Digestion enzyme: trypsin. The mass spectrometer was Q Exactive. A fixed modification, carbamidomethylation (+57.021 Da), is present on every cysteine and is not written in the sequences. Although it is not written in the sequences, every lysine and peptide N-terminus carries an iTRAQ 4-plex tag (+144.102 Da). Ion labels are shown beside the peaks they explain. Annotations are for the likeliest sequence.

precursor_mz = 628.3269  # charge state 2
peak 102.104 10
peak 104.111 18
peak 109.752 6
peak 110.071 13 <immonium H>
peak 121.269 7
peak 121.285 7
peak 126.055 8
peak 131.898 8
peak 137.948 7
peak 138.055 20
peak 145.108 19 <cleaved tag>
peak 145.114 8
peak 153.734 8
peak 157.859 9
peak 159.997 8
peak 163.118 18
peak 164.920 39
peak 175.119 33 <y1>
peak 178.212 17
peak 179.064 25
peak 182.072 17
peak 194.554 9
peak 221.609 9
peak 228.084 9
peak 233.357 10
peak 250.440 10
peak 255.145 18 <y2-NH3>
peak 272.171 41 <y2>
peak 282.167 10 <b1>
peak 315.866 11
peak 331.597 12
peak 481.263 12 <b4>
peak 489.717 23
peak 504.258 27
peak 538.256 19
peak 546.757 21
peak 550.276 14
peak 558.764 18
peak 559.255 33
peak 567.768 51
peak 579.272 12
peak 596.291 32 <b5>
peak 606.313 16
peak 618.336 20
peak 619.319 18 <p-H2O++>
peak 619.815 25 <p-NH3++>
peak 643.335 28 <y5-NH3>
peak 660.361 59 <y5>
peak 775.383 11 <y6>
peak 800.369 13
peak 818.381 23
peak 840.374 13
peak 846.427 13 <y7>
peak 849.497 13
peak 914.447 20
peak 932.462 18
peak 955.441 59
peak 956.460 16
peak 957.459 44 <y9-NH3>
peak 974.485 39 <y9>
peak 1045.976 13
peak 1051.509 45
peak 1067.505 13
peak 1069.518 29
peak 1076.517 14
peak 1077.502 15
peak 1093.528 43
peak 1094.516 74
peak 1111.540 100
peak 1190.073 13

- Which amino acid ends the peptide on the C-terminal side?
  Arginine, written R.

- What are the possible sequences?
  HGAADTMRPR
How sure: firm

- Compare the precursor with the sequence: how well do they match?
  From the calculated m/z, 628.3259, an error of +1.5 ppm follows.

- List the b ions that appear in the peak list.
  b1, b4 and b5.

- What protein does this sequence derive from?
  Spermatogenesis associated 31 subfamily D, member 1D (Spata31d1d, E9Q5W2), residues 1104 to 1113.

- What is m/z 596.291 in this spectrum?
  m/z 596.291 represents b5, namely the first 5 residues (HGAAD), charge 1+.